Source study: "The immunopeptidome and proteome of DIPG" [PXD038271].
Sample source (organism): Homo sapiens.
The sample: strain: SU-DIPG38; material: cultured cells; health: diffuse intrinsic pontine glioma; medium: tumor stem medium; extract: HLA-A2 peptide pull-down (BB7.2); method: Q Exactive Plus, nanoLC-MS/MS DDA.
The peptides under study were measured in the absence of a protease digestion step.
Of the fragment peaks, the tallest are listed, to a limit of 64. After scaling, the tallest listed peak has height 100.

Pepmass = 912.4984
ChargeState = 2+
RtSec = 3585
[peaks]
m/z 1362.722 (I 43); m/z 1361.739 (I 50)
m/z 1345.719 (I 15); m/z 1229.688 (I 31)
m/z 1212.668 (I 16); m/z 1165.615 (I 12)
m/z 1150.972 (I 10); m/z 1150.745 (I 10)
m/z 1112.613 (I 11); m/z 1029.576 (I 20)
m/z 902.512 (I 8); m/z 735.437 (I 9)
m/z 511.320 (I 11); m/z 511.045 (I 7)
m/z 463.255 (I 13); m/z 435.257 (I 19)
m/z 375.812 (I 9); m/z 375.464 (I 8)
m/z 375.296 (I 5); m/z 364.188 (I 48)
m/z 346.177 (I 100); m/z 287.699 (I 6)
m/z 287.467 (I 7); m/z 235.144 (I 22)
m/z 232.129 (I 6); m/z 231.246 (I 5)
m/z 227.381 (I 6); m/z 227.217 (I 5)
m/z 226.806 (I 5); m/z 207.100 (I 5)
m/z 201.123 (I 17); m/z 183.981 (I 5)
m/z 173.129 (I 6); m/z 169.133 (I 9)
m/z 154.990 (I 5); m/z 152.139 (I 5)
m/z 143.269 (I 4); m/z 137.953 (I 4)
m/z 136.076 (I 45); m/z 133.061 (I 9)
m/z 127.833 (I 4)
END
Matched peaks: y1 133.06 | immonium Y 136.08 | a2 173.13 | b2 201.12 | y2 232.13 | b3-H2O 346.18 | b3 364.19 | a4 435.26 | b4 463.26 | y10 1165.62 | y12 1361.74
Proposed peptides:
- VTYVPVTTFKNLQTVN | fairly high, 90%
Mods: none | Chemical formula: C84H134N20O25 | Monoisotopic mass: 1822.9829 Da | Share of listed intensity explained: 51% | Source protein: Large ribosomal subunit protein eL31 (RPL31, P62899) | Position in protein: 106-121 | Neutral mass: 1822.982 Da | Residues the ladder does not order: V1-T2, P5-V6, T7-T14